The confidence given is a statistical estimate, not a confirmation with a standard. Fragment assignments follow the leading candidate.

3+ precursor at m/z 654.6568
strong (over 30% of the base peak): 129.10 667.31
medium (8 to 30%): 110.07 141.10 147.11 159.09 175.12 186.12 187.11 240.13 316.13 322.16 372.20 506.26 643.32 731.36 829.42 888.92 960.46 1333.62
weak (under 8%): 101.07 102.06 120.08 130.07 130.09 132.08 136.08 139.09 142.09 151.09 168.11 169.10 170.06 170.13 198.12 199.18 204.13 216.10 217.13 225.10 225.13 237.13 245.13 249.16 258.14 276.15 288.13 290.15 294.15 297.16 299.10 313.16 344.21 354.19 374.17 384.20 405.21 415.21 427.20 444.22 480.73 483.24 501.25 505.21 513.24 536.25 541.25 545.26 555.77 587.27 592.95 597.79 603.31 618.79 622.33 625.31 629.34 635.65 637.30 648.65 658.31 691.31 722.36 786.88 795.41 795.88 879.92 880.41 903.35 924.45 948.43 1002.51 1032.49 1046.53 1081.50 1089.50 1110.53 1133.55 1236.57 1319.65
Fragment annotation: 102.06 [imm. E]; 110.07 [imm. H]; 120.08 [imm. F]; 159.09 [imm. W]; 168.11 [b_2-H2O]; 169.10 [b_2-NH3]; 175.12 [y_1]; 186.12 [b_2]; 217.13 [internal PF-CO]; 240.13 [internal EK-H2O]; 245.13 [internal PF]; 258.14 [internal EK]; 288.13 [internal WE-CO]; 313.16 [y_5-H2O++]; 316.13 [internal WE]; 322.16 [y_5++]; 344.21 [a_3]; 354.19 [b_3-H2O]; 372.20 [b_3]; 374.17 [internal PFE]; 405.21 [y_3]; 415.21 [y_6++]; 444.22 [internal KWE]; 480.73 [y_7++]; 483.24 [b_4-H2O]; 501.25 [b_4]; 505.21 [internal PFEM]; 506.26 [y_4]; 536.25 [y_8-H2O++]; 545.26 [y_8++]; 592.95 [y_13+++]; 618.79 [y_9++]; 625.31 [y_5-H2O]; 629.34 [b_5]; 635.65 [y_14+++]; 643.32 [y_5]; 648.65 [p-H2O+++]; 658.31 [y_10-H2O++]; 667.31 [y_10++]; 691.31 [internal PFEMK(cm)]; 722.36 [y_11-H2O++]; 731.36 [y_11++]; 786.88 [y_12-H2O++]; 795.88 [y_12++]; 829.42 [y_6]; 879.92 [y_13-H2O++]; 880.41 [y_13-NH3++]; 888.92 [y_13++]; 960.46 [y_7]; 1002.51 [b_8]; 1089.50 [y_8]; 1133.55 [b_9]; 1236.57 [y_9]; 1319.65 [b_10]; 1333.62 [y_10]
Peptide: GKWEKPFEMK(cm)HTTER
Estimated probability: 0.75

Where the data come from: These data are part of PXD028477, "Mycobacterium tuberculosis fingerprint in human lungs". Species listed for the study: Homo sapiens and Mycobacterium tuberculosis H37Rv. Sample conditions: material: exhaled breath condensate; extract: total protein, trypsin digest. The peptides result from digestion with trypsin. Acquisition was done on Q Exactive HF-X.